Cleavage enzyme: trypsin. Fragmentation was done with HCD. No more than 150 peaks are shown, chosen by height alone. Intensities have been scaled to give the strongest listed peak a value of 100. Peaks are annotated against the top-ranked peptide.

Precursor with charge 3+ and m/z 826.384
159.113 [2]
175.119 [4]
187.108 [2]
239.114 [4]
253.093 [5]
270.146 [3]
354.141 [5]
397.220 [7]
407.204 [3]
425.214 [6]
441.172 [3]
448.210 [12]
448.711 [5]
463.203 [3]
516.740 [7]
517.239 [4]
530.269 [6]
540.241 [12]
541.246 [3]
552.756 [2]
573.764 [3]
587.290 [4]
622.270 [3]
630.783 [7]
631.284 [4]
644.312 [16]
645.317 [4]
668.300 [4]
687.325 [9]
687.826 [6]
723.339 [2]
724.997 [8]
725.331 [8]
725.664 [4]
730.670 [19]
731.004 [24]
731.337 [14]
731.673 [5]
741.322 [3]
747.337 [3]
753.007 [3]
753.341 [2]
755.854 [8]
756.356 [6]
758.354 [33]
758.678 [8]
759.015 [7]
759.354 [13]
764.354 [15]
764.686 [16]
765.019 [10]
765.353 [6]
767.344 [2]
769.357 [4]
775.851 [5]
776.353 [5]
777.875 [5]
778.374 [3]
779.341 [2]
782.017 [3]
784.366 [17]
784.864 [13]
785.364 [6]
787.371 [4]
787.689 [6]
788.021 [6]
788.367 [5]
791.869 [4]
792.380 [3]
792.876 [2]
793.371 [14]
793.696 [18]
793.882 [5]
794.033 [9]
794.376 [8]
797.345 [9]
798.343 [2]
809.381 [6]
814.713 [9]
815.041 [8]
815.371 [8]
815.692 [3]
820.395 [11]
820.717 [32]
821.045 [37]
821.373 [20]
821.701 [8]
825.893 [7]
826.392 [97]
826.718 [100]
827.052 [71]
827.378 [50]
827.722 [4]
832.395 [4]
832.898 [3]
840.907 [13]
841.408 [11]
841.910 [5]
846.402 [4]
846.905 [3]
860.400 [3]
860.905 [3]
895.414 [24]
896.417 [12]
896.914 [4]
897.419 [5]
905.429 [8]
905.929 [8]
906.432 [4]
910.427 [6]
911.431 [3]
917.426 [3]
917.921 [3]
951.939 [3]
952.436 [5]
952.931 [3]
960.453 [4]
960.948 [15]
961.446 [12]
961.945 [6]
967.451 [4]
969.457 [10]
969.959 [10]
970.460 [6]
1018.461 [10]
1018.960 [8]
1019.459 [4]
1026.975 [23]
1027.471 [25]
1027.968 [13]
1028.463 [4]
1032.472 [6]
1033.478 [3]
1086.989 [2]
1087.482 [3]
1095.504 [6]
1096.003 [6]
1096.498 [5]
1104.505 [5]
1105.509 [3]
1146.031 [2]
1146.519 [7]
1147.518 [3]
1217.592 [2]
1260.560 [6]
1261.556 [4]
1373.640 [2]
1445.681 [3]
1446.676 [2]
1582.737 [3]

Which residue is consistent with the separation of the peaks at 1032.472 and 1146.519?
Taking the difference yields 114.047, in agreement with asparagine (N), residue mass 114.043.

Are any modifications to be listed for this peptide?
No.

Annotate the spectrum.
826.392 precursor 3+; 821.045 precursor-NH3 3+ isotope; 758.354 y9; 820.717 precursor-NH3 3+; 1027.471 y20 2+ isotope; 731.004 y21 3+ isotope; 895.414 y10; 1026.975 y20 2+; 821.373 precursor-NH3 3+ 2nd isotope; 730.670 y21 3+; 784.366 y16 2+; 644.312 y8; 764.686 y22 3+ isotope; 764.354 y22 3+; 960.948 y19-NH3 2+; 731.337 y21 3+ 2nd isotope; 784.864 y16 2+ isotope; 1027.968 y20 2+ 2nd isotope; 840.907 y17 2+; 759.354 y9 isotope; 448.210 y10 2+; 540.241 b5; 896.417 y10 isotope; 961.446 y19-NH3 2+ isotope; 841.408 y17 2+ isotope; 969.959 y19 2+ isotope; 765.019 y22 3+ 2nd isotope; 1018.461 y20-NH3 2+; 969.457 y19 2+; 687.325 y14 2+; 797.345 b7; 1018.960 y20-NH3 2+ isotope; 905.429 y18 2+; 821.701 precursor-NH3 3+ 3rd isotope; 755.854 y15 2+; 905.929 y18 2+ isotope; 516.740 y11 2+; 1146.519 y12; 397.220 a4; 630.783 y13 2+; 1095.504 y21 2+; 1032.472 y11; 756.356 y15 2+ isotope; 961.945 y19-NH3 2+ 2nd isotope; 530.269 y6; 910.427 b8; 425.214 b4; 1260.560 y13; 785.364 y16 2+ 2nd isotope; 970.460 y19 2+ 2nd isotope; 687.826 y14 2+ isotope; 1096.003 y21 2+ isotope; 765.353 y22 3+ 3rd isotope; 253.093 int. HD; 448.711 y10 2+ isotope; 897.419 y10 2nd isotope; 1096.498 y21 2+ 2nd isotope; 731.673 y21 3+ 3rd isotope; 354.141 int. THD; 776.353 y16-NH3 2+ isotope; 841.910 y17 2+ 2nd isotope; 775.851 y16-NH3 2+; 1104.505 b10; 645.317 y8 isotope; 239.114 int. TH; 1019.459 y20-NH3 2+ 2nd isotope; 668.300 b6; 631.284 y13 2+ isotope; 906.432 y18 2+ 2nd isotope; 587.290 y7; 175.119 y1; 1028.463 y20 2+ 3rd isotope; 960.453 y19-H2O 2+; 967.451 b9; 1261.556 y13 isotope; 791.869 b14 2+; 517.239 y11 2+ isotope; 832.395 y17-NH3 2+; 1445.681 b13; 573.764 y12 2+; 860.400 b15 2+; 541.246 b5 isotope; 832.898 y17-NH3 2+ isotope; 1033.478 y11 isotope; 917.921 b16 2+ isotope; 741.322 y9-NH3; 407.204 b4-H2O; 1087.482 y21-NH3 2+ isotope; 1582.737 b14; 860.905 b15 2+ isotope; 917.426 b16 2+; 747.337 y15-NH3 2+; 622.270 y13-NH3 2+; 911.431 b8 isotope; 441.172 int. STHD; 1105.509 b10 isotope; 270.146 b3-H2O; 1147.518 y12 isotope; 187.108 b2; 552.756 b10 2+; 1446.676 b13 isotope; 798.343 b7 isotope; 1217.592 b11; 1373.640 y14; 159.113 a2; 723.339 b13 2+; 1086.989 y21-NH3 2+; 1146.031 y22 2+

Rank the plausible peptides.
VSTHDQELGHLNNHHNGGPGGSGR - very high